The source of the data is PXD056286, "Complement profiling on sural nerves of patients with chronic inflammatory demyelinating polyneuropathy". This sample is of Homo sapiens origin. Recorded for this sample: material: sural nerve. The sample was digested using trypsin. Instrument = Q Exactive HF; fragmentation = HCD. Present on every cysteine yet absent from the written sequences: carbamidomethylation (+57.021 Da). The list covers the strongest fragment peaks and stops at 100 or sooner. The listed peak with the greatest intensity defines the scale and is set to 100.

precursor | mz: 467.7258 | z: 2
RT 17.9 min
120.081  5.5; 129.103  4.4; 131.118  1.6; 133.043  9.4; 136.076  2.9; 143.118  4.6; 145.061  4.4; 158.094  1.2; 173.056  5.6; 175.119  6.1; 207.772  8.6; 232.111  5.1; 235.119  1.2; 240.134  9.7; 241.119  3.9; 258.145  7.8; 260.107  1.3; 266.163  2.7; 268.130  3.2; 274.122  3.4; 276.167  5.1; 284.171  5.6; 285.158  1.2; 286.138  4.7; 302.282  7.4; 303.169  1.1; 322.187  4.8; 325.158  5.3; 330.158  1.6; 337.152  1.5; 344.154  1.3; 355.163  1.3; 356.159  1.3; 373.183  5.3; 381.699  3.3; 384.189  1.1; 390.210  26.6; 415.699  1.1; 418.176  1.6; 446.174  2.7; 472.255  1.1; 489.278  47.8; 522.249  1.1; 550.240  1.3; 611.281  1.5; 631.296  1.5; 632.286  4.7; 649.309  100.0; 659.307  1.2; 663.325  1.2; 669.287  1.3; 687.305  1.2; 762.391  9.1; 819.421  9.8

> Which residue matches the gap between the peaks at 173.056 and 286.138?
Spacing 113.082 -> leucine or isoleucine (L/I), residue mass 113.084.

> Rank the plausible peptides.
1. N(+0.98)GLCVNTR, 99%

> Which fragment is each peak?
y_1: 175.12
y_2: 276.17
y_3: 390.21
y_4: 489.28
y_5: 649.31
y_5++: 325.16
y_6: 762.39
y_6++: 381.70
y_7: 819.42
b_2: 173.06
b_3: 286.14
b_4: 446.17
y_1-NH3: 158.09
y_3-NH3: 373.18
y_4-NH3: 472.26
y_5-H2O: 631.30
y_5-NH3: 632.29
b_3-H2O: 268.13
a_2: 145.06
a_3: 258.15
a_4: 418.18
int(CV-CO): 232.11
int(CV): 260.11
int(LC): 274.12
Imm-C(cam): 133.04

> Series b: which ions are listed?
b2, b3 and b4.

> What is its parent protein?
Fibrillin-1 (FBN1, P35555), residues 923 to 930.